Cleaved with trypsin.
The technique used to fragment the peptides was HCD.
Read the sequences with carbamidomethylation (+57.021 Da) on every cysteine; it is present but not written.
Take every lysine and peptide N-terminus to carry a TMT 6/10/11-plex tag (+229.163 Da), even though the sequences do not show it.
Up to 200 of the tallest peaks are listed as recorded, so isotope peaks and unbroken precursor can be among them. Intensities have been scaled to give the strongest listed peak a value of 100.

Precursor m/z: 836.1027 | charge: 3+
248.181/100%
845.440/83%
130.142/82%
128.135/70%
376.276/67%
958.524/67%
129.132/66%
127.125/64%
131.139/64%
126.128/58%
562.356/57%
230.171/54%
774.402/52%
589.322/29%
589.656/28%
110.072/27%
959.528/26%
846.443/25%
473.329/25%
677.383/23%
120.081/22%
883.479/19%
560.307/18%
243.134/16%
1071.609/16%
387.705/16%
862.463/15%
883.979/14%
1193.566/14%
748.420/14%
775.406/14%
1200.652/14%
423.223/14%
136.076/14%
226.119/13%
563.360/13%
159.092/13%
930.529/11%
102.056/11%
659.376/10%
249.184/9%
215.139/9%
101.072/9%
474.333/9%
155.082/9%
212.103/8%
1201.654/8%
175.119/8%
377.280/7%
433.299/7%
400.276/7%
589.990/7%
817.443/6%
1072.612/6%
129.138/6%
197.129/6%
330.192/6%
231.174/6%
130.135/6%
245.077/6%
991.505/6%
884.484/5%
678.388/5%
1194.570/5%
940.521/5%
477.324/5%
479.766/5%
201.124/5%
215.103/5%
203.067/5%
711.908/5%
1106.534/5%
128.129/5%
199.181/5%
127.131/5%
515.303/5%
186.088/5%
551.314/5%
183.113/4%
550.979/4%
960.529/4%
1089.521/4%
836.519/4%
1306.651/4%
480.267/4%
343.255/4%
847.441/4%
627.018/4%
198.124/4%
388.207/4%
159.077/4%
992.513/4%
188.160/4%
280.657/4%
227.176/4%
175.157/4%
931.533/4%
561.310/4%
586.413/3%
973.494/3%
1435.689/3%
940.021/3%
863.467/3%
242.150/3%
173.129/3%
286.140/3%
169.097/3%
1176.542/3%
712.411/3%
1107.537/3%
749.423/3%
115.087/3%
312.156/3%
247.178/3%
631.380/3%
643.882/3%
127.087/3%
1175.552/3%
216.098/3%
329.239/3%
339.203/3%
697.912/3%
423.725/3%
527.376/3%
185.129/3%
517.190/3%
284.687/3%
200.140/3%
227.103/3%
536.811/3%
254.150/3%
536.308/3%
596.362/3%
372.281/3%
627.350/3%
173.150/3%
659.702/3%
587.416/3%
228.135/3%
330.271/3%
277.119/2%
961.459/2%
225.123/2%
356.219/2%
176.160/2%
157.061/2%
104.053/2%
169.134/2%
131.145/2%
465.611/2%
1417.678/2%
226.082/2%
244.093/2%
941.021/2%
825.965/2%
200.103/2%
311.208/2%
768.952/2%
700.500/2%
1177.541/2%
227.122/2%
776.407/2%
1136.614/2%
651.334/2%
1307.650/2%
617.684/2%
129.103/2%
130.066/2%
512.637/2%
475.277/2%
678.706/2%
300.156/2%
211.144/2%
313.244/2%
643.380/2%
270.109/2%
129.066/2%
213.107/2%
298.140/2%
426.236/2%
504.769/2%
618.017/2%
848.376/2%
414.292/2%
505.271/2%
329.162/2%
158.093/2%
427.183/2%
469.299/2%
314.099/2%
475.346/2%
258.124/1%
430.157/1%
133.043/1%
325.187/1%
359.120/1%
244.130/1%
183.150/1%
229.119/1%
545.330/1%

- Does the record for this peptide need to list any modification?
  No.

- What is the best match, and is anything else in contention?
    GLCVDALIELSDENADWK - near certain

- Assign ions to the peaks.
  102.06 is E immonium, 126.13 is reporter ion, 127.13 is reporter ion, 127.13 is reporter ion, 128.13 is reporter ion, 128.14 is reporter ion, 129.13 is reporter ion, 129.14 is reporter ion, 130.14 is reporter ion, 130.14 is reporter ion, 131.14 is reporter ion, 131.15 is reporter ion, 133.04 is C(cam) immonium, 158.09 is internal NA-CO, 159.09 is W immonium, 173.13 is internal LS-CO, 183.11 is internal LS-H2O, 185.13 is internal AL, 186.09 is internal NA, 199.18 is internal LI-CO, 201.12 is internal LS, 203.07 is internal SD, 215.10 is internal VD, 215.14 is internal IE-CO, 216.10 is internal EN-CO, 225.12 is internal IE-H2O, 226.08 is internal EN-H2O, 227.18 is internal LI, 230.17 is intact tag, 231.17 is intact tag 13C, 243.13 is internal IE, 244.09 is internal EN, 245.08 is internal DE, 286.14 is internal VDA, 300.16 is internal DAL, 330.19 is y(3)-H2O++, 356.22 is internal LIE, 359.12 is internal DEN, 372.28 is a(2)+, 376.28 is y(1)+, 377.28 is y(1)+ 13C, 400.28 is b(2)+, 423.22 is y(5)-NH3++, 423.73 is y(5)-NH3++ 13C, 430.16 is internal DENA, 469.30 is internal LIEL, 545.33 is y(2)-NH3+, 560.31 is b(3)+, 561.31 is b(3)+ 13C, 562.36 is y(2)+, 563.36 is y(2)+ 13C, 631.38 is a(4)+, 659.38 is b(4)+, 677.38 is y(3)+, 678.39 is y(3)+ 13C, 748.42 is y(4)+, 749.42 is y(4)+ 13C, 774.40 is b(5)+, 775.41 is b(5)+ 13C, 776.41 is b(5)+ 13C2, 817.44 is a(6)+, 845.44 is b(6)+, 846.44 is b(6)+ 13C, 847.44 is b(6)+ 13C2, 862.46 is y(5)+, 863.47 is y(5)+ 13C, 930.53 is a(7)+, 931.53 is a(7)+ 13C, 940.52 is b(7)-H2O+, 958.52 is b(7)+, 959.53 is b(7)+ 13C, 960.53 is b(7)+ 13C2, 973.49 is y(6)-H2O+, 991.51 is y(6)+, 992.51 is y(6)+ 13C, 1071.61 is b(8)+, 1072.61 is b(8)+ 13C, 1106.53 is y(7)+, 1107.54 is y(7)+ 13C, 1175.55 is y(8)-H2O+, 1176.54 is y(8)-NH3+, 1177.54 is y(8)-NH3+ 13C, 1193.57 is y(8)+, 1194.57 is y(8)+ 13C, 1200.65 is b(9)+, 1201.65 is b(9)+ 13C, 1306.65 is y(9)+, 1307.65 is y(9)+ 13C, 1417.68 is y(10)-H2O+, 1435.69 is y(10)+